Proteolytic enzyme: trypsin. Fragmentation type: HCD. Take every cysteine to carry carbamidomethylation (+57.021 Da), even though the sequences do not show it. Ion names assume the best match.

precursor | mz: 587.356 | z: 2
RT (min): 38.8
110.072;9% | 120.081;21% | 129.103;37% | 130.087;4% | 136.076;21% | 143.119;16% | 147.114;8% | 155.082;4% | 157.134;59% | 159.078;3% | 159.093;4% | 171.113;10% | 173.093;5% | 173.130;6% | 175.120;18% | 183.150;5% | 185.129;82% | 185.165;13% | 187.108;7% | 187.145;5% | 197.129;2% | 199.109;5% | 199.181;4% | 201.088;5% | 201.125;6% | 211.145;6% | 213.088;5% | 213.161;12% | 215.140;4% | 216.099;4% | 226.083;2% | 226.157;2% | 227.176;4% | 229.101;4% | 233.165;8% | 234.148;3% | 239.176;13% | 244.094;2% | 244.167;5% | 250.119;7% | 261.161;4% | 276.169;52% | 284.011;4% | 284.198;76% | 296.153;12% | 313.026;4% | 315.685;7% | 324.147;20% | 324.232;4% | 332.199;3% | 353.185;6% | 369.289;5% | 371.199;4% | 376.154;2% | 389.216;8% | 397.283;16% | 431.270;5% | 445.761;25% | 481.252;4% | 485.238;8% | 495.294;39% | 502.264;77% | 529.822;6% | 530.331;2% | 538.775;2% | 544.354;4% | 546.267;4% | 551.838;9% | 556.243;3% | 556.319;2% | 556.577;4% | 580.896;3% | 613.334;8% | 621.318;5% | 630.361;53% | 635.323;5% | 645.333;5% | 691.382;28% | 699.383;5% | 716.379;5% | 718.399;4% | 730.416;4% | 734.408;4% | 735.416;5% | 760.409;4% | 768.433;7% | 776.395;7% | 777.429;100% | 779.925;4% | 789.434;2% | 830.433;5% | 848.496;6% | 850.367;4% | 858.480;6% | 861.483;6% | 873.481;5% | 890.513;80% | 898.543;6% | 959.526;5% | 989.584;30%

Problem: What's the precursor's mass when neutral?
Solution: First m/z − 1.00728, then × 2: 1172.697 Da.

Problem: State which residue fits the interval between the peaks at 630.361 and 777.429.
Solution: The spacing comes out at 147.068. That corresponds to phenylalanine (F), residue mass 147.068.

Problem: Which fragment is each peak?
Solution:
120.081,imm(F)
157.134,a2
175.120,y1
185.129,b2
185.165,internal-LV-CO
213.161,internal-LV
226.157,internal-KP
233.165,internal-LF-CO
261.161,internal-LF
276.169,y2
284.198,b3
315.685,y5^2+
369.289,a4
389.216,y6^2+
397.283,b4
445.761,y7^2+
485.238,y4-NH3
495.294,y8^2+
502.264,y4
544.354,b5
551.838,y9^2+
613.334,y5-NH3
630.361,y5
760.409,y6-NH3
777.429,y6
873.481,y7-NH3
890.513,y7
898.543,b8
989.584,y8

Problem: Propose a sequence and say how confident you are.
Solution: ALVLFKPETR [0.99]

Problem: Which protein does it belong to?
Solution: Photoreceptor-specific nuclear receptor (NR2E3, Q9Y5X4), residues 325 to 334.

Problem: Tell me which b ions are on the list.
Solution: b2, b3, b4, b5 and b8.

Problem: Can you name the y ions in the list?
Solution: y1, y2, y4, y5, y6, y7, y8 and y9.

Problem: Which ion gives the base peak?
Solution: The ion y6 accounts for m/z 777.429: the last 6 residues (FKPETR), charge 1+.